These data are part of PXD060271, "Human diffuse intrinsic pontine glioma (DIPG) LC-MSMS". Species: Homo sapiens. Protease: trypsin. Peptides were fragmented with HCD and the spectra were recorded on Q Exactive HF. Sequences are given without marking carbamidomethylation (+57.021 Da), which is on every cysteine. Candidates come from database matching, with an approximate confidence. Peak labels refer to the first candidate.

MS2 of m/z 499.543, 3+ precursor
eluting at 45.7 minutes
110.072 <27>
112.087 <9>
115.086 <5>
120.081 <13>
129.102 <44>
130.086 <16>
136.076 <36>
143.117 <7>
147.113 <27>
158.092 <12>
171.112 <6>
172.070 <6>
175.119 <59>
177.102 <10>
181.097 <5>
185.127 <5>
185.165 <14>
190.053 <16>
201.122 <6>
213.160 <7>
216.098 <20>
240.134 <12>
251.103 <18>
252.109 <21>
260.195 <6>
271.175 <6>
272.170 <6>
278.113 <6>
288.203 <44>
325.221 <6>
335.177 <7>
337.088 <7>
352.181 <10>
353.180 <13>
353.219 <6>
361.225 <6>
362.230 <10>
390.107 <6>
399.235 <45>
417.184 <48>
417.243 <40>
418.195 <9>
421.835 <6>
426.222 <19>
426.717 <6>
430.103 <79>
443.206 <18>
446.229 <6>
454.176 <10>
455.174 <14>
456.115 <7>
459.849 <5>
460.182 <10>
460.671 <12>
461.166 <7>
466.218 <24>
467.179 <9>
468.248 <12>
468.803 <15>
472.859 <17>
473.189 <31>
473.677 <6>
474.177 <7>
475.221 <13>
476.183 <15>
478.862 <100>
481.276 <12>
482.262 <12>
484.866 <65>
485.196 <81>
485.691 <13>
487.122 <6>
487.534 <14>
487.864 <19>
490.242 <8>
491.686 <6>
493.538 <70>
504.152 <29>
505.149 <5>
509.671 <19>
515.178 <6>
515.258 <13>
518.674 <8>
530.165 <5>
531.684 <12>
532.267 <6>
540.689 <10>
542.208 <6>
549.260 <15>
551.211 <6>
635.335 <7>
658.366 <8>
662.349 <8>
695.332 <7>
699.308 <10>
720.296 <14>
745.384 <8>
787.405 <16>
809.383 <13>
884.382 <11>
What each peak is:
mz,ion
175.119,y1
288.203,y2
417.243,y3
532.267,y4
695.332,y5
426.222,y6(2+)
216.098,b2
540.689,b8(2+)
158.092,y1-NH3
271.175,y2-NH3
399.235,y3-H2O
551.211,y8-NH3(2+)
476.183,b4-NH3
531.684,b8-H2O(2+)
493.538,precursor-H2O(3+)
112.087,R-NH3 immonium
136.076,Y immonium
Shortlist:
- TNYNDRYDEIR plus a calcium ion in place of two protons (+37.947 Da), site not determined, 90%
Protein's organism: Homo sapiens | Neutral mass: 1495.607 Da